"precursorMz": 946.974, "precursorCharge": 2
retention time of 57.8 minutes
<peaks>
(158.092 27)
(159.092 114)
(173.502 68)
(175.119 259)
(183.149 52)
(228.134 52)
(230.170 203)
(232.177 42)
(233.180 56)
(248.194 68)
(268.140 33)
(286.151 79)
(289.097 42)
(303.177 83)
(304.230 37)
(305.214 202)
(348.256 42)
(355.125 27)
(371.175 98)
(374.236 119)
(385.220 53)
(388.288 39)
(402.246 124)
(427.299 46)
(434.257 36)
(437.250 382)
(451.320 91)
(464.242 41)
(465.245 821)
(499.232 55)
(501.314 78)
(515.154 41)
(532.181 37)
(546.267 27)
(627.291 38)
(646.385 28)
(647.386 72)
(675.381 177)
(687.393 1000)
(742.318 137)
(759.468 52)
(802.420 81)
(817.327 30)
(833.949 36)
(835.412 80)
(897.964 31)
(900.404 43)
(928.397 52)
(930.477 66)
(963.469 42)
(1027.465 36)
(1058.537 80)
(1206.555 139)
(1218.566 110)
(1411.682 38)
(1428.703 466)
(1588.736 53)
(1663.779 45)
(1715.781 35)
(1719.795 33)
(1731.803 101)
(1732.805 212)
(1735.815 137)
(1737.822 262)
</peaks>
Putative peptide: [+304.2071]-C[+57.0215]PLC[+57.0215]QQDWVVQR, 99%
PTMs: a TMTpro tag on the N-terminus, carbamidomethylation on C1 and carbamidomethylation on C4 | Share of listed intensity explained: 69% | From protein: cullin-RING-type E3 NEDD8 transferase (Rnf7, D3Z8P1) | Location: 99-110 | Order taken from the database: P2-L3
Ion assignments: 158.092 (y(1)-NH3); 159.092 (imm. W); 175.119 (y(1)); 228.134 (int VQ); 286.151 (y(2)-NH3); 289.097 (int C[+57.0215]Q); 303.177 (y(2)); 305.214 (cleaved tag); 371.175 (int PLC[+57.0215]); 385.220 (y(3)-NH3); 402.246 (y(3)); 437.250 (a(1)); 465.245 (b(1)); 499.232 (int PLC[+57.0215]Q); 501.314 (y(4)); 532.181 (int C[+57.0215]QQD); 627.291 (int PLC[+57.0215]QQ); 647.386 (a(3)); 675.381 (b(3)); 687.393 (y(5)); 742.318 (int PLC[+57.0215]QQD); 802.420 (y(6)); 835.412 (b(4)); 930.477 (y(7)); 963.469 (b(5)); 1058.537 (y(8)); 1206.555 (b(7)); 1218.566 (y(9)); 1411.682 (y(11)-NH3); 1428.703 (y(11))

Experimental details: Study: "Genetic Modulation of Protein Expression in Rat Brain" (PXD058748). The sample originates from Rattus norvegicus. Conditions of this sample: material: whole brain. Protease for the digest: trypsin. Note that the data were acquired on Orbitrap Fusion with HCD fragmentation.